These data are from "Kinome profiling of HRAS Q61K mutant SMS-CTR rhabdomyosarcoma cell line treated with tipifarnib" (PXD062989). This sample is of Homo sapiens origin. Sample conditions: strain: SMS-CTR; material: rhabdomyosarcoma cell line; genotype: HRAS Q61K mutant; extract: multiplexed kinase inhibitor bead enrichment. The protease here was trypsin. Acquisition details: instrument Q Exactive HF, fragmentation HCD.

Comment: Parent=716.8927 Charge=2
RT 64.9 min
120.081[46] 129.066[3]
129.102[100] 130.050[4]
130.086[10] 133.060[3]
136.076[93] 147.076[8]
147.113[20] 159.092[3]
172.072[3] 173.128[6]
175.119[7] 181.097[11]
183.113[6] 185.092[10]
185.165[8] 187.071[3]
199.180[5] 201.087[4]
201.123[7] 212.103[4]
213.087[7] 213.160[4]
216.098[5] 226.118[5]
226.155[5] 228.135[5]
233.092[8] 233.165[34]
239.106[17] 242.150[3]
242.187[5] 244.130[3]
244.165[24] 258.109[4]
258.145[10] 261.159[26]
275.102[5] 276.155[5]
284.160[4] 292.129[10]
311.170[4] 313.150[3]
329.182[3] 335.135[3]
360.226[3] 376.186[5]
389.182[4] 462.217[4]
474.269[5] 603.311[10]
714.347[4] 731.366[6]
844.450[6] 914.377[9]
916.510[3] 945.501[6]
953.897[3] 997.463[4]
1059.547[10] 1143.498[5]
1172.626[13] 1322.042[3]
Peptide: FLLNTLQENVNK, 99%
PTMs: none | Elemental formula: C64H105N17O20 | Monoisotopic mass: 1431.7722 Da | Mass error: -0.9 ppm | Intensity explained: 46% | Bond coverage: 10 of 11 | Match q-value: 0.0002 | Taxon: Homo sapiens | Residues whose order the peaks leave open: F1-L2
Peak annotations: 120.081 = F immonium | 129.102 = y1-H2O+ | 130.086 = y1-NH3+ | 147.113 = y1+ | 233.165 = a2+ | 244.130 = y2-NH3+ | 261.159 = b2+ | 311.170 = int LNT-H2O | 329.182 = int LNT | 360.226 = y3+ | 474.269 = y4+ | 603.311 = y5+ | 714.347 = y6-NH3+ | 731.366 = y6+ | 844.450 = y7+ | 945.501 = y8+ | 1059.547 = y9+ | 1172.626 = b10+